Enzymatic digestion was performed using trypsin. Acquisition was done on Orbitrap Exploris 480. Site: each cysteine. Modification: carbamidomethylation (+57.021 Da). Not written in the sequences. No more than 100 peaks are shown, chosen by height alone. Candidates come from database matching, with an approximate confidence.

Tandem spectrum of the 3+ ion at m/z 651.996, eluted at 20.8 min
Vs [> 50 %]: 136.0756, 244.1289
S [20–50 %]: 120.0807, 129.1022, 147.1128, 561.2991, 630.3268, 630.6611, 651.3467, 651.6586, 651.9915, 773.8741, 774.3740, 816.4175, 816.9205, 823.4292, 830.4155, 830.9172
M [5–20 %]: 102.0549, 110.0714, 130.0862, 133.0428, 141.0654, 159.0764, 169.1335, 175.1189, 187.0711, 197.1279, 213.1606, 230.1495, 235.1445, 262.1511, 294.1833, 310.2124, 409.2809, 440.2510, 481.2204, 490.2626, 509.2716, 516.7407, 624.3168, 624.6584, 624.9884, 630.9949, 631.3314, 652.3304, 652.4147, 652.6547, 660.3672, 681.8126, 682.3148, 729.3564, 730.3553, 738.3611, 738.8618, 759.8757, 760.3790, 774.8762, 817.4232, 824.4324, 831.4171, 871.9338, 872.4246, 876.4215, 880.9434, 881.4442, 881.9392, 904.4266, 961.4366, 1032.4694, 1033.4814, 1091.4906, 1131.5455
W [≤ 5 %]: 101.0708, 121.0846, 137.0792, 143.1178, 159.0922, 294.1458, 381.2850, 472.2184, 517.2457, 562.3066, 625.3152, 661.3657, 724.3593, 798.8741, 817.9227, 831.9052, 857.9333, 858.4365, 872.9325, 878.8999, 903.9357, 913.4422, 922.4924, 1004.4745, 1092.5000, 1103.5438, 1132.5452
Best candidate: EGPRYGETAAVYVAVESR
ID confidence: very high, 99%
Modifications: none; Elemental formula: C85H132N24O29; Intensity explained: 38%; Bond coverage: 9 of 17; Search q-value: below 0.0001; Stretches of unproven order: E1-G2, P3-A9, V15-E16
Peak labels:
  175.1189 y1
  262.1511 y2
  490.2626 y4
  561.2991 y5
  660.3672 y6
  823.4292 y7
  922.4924 y8
  187.0711 b2
  961.4366 b9
  481.2204 b9++
  1032.4694 b10
  516.7407 b10++
  1131.5455 b11
  472.2184 b9-H2O++
  773.8741 b15-NH3++
  102.0549 a1
  159.0764 a2
  1004.4745 a10
  1103.5438 a11
  651.9915 parent+++
  244.1289 internal TAA
  136.0756 imm. Y
  137.0792 imm. Y iso1
  517.2457 b10++ iso1
  562.3066 y5 iso1
  652.3304 parent+++ iso1
  661.3657 y6 iso1
  774.3740 b15-NH3++ iso1
  774.8762 b15-NH3++ iso2
  824.4324 y7 iso1
  1033.4814 b10 iso1
  1132.5452 b11 iso1